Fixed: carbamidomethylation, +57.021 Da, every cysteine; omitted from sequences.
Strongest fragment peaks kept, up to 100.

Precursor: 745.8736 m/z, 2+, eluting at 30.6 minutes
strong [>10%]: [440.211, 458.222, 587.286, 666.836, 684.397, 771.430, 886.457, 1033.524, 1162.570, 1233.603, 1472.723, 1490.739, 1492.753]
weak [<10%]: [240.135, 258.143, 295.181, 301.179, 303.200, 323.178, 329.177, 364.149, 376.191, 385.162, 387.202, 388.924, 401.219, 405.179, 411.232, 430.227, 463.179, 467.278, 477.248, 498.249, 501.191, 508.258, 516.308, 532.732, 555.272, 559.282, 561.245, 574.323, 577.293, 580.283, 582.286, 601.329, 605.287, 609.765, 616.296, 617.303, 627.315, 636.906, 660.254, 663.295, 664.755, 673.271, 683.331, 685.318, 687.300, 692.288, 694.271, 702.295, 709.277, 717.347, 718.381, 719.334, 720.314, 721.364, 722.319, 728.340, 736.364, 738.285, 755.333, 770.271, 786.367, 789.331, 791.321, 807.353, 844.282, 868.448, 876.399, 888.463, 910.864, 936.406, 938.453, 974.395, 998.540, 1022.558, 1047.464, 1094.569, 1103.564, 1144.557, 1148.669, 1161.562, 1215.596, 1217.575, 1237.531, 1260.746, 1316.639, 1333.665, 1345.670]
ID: GTVAEFDSPAELVR [99%]
Molecular formula: C65H103N17O23
Calculated mass: 1489.7413 Da
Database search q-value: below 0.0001
Species: Periconia digitata
Observed mass: 1489.733 Da
Interpreted peaks: 516.31 (y4); 684.40 (y6 +PA); 771.43 (y7 +S); 886.46 (y8 +D); 1033.52 (y9 +F); 1162.57 (y10 +E); 1233.60 (y11 +A); 617.30 (y11²⁺); 666.84 (y12²⁺ +V); 258.14 (b3 +GTV); 329.18 (b4 +A); 458.22 (b5 +E); 605.29 (b6 +F); 720.31 (b7 +D); 807.35 (b8 +S); 1217.58 (b12); 1316.64 (b13 +V); 868.45 (y8-H2O); 508.26 (y9-H2O²⁺); 1144.56 (y10-H2O); 1215.60 (y11-H2O); 240.14 (b3-H2O); 440.21 (b5-H2O); 587.29 (b6-H2O); 702.30 (b7-H2O); 789.33 (b8-H2O); 430.23 (a5); 577.29 (a6); 1490.74 (precursor); 463.18 (int AEFD)

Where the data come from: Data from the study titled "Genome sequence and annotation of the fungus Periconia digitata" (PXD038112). Organism of origin: Periconia digitata. Experimental condition: strain: Y3 (CNCM I-4278); material: mycelium. Protease for the digest: trypsin. The spectra were recorded on timsTOF Pro.